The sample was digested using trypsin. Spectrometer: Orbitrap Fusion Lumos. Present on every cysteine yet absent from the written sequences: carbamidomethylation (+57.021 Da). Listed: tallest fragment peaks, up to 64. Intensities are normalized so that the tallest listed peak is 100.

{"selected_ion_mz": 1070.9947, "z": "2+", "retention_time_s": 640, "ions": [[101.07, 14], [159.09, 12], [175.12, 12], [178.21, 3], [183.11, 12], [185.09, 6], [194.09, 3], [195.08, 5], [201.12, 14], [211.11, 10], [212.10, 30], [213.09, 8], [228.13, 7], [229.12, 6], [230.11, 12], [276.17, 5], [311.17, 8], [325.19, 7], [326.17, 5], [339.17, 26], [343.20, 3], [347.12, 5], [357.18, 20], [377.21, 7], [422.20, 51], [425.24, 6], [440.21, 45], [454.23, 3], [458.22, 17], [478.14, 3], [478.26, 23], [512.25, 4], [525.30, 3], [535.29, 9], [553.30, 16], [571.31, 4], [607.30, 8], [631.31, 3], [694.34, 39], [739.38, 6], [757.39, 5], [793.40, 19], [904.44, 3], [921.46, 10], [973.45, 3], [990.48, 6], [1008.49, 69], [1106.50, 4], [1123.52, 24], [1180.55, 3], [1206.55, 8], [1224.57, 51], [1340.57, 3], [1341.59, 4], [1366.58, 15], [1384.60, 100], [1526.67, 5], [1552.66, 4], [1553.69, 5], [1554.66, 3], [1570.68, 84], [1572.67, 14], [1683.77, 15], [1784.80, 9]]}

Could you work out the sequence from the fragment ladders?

With m/z 1070.9947 and charge 2+, the precursor has a neutral mass of 2139.975 Da.

y ladder from the C-terminus, baseline water + proton = 19.018:
y1 175.12: +156.10 = R
y2 276.17: +101.05 = T
y3 377.21: +101.04 = T
y4 478.26: +101.05 = T
y5 607.30: +129.04 = E
y6 694.34: +87.04 = S
y7 793.40: +99.06 = V
y8 921.46: +128.06 = Q
y9 1008.49: +87.03 = S
y10 1123.52: +115.03 = D
y11 1224.57: +101.05 = T
y12 1384.60: +160.03 = C(+57.02)
y13 1570.68: +186.08 = W
y14 1683.77: +113.09 = L/I
y15 1784.80: +101.03 = T
From the end of the y ladder to the whole peptide (MH+): 356.18 = residues not identified by this step

b series, N-terminal end first, starting from the mass of a proton (1.007):
b2 229.12: +228.11 = a gap consistent with D + L/I, or E + V, or M + P
b3 357.18: +128.06 = Q
b4 458.22: +101.04 = T
b5 571.31: +113.09 = L/I
b6 757.39: +186.08 = W

These singly charged ions give only part of the sequence: [gap 228.11]QTLWCTDSQVSETTTR. Each L may be isoleucine.

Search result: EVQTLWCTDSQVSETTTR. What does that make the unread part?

EV accounts for the 228.11 gap (calc. 228.111).
The peptide's calculated mass is 2139.974 Da.

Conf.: 0.99
Ion assignments: 1384.60 (y12); 1570.68 (y13); 1008.49 (y9); 1224.57 (y11); 440.21 (b4-H2O); 694.34 (y6); 212.10 (internal QT-H2O); 339.17 (b3-H2O); 1123.52 (y10); 478.26 (y4); 357.18 (b3); 793.40 (y7); 458.22 (b4); 553.30 (b5-H2O); 1683.77 (y14); 201.12 (a2); 101.07 (imm Q); 159.09 (imm W); 175.12 (y1); 230.11 (internal QT); 921.46 (y8); 211.11 (b2-H2O); 1784.80 (y15); 607.30 (y5); 1206.55 (y11-H2O); 325.19 (internal QTL-H2O); 228.13 (internal VQ); 377.21 (y3); 739.38 (b6-H2O); 990.48 (y9-H2O); 229.12 (b2); 757.39 (b6); 276.17 (y2); 347.12 (internal WC); 571.31 (b5); 1552.66 (y13-H2O); 1106.50 (y10-NH3); 343.20 (internal QTL); 904.44 (y8-NH3)